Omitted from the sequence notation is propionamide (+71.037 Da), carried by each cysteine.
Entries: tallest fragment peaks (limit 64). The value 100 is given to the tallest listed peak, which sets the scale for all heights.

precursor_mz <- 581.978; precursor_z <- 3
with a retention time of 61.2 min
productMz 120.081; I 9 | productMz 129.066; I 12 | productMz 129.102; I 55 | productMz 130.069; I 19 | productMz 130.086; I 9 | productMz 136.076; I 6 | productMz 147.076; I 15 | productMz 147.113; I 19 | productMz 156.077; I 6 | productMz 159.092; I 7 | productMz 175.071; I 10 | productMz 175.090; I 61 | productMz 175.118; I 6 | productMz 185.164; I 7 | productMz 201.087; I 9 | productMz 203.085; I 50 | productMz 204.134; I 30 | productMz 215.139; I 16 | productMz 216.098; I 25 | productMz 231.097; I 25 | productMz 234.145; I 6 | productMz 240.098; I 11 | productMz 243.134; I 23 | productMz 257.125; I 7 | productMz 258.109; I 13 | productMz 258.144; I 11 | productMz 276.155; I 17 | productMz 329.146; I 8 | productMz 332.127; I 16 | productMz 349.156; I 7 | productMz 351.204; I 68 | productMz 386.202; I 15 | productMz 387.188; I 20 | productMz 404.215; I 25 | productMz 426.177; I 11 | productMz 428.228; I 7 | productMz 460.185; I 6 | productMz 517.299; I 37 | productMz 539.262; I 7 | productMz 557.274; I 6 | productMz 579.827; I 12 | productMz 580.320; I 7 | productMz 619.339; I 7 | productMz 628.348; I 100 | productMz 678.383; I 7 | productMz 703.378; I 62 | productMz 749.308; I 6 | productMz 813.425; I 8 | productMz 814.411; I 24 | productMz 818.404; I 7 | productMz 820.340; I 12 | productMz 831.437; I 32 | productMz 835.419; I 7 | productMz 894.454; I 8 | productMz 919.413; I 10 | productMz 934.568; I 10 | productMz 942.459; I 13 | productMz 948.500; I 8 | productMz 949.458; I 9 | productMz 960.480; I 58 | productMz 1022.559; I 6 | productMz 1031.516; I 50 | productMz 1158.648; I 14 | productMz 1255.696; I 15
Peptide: SSSQVPPILQETDKSK
How sure: 0.90
Calculated monoisotopic mass: 1742.9050 Da | Explained intensity: 24% | Protein: Protein LYRIC (MTDH, Q86UE4) | Organism: Homo sapiens
Peak labels:
628.35,y11^2
129.10,y1-H2O
147.11,y1
1255.70,y11
147.08,a2
1158.65,y10
579.83,y10^2
175.07,b2
130.09,y1-NH3
948.50,y8
619.34,y11-H2O^2
835.42,y7
818.40,y7-NH3
234.15,y2

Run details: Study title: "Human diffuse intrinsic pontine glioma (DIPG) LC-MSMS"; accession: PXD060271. Source organism: Homo sapiens. The peptides result from digestion with trypsin. Instrument: Q Exactive HF; fragmentation: HCD.